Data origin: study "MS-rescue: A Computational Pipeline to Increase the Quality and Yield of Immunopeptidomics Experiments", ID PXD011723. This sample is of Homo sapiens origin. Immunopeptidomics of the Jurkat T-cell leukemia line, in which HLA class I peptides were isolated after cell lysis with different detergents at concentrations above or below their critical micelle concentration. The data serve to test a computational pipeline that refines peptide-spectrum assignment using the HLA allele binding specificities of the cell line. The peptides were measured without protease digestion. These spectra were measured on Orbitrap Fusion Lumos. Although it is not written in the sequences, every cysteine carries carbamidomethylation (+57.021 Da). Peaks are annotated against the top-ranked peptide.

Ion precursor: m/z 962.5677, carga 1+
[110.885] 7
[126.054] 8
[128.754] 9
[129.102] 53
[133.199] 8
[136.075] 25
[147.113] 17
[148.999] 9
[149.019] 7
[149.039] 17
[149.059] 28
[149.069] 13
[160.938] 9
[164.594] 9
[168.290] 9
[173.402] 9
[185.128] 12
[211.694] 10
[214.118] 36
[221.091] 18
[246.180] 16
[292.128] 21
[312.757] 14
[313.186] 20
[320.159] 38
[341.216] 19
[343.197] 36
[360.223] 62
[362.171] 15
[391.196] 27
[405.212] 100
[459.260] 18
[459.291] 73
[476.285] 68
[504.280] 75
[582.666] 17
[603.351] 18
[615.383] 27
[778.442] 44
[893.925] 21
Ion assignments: y1 +K at 147.113; y2 +V at 246.180; y3 +N at 360.223; y4 +V at 459.291; y6 +GV at 615.383; y7 +Y at 778.442; b2 +AL at 185.128; b4 +YG at 405.212; b5 +V at 504.280; b6 +V at 603.351; y1-H2O at 129.102; a5 at 476.285; VN internal at 214.118; YG internal at 221.091; VVN internal at 313.186; YGV internal at 320.159; Imm-Y at 136.075
Putative IDs:
  ALYGVVNVK | 0.99
PTMs: none | Elemental formula: C45H75N11O12 | Monoisotopic mass: 961.5597 Da | Error: +0.8 ppm | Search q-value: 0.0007 | Protein match: F-box only protein 21 (FBXO21, O94952) | Residues: 374-382 | Residues the ladder does not order: A1-L2